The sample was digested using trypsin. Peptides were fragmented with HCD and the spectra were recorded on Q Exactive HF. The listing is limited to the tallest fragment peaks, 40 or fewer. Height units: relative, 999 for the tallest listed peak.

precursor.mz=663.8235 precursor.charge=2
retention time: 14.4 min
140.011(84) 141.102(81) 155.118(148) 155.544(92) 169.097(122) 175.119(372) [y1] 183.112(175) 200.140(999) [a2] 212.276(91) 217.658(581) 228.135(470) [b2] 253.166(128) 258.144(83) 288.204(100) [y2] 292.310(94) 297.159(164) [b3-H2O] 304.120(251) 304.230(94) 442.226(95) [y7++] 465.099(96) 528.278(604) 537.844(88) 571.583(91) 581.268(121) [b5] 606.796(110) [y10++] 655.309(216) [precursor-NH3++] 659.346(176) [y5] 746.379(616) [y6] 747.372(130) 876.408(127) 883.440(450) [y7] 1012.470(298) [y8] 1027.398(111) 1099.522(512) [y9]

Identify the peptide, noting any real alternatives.
NLSEHSEQNLR (99%)

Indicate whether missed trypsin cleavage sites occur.
Zero.

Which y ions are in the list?
y1, y2, y5, y6, y7, y8, y9 and y10.

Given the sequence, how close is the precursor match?
The expected m/z is 663.8235, making the error 0.0 ppm.

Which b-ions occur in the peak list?
b2 and b5.